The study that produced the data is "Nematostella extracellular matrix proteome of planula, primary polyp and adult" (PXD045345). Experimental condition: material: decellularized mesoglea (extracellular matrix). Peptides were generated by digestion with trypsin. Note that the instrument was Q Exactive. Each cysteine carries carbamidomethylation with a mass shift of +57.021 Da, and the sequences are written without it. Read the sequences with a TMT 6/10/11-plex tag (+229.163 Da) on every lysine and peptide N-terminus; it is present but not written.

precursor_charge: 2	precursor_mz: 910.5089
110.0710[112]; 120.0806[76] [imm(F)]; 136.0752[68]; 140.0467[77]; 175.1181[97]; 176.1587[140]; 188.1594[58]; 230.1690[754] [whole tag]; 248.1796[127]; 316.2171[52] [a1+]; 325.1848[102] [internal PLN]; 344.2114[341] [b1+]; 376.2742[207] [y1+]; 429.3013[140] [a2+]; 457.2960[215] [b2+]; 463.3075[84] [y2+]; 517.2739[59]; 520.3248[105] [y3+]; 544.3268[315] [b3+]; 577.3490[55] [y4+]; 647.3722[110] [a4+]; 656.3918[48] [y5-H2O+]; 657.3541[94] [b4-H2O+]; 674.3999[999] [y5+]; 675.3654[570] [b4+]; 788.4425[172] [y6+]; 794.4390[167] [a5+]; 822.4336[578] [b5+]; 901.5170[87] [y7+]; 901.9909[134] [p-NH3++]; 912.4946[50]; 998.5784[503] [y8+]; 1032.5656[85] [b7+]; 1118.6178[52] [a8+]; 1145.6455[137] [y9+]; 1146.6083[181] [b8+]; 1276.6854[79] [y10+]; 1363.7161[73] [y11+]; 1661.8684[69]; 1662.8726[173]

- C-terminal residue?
  It is lysine (K).

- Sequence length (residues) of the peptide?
  The peptide has 13 residues.

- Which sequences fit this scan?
  NLSMFPLNPGGSK
Estimated confidence: 99%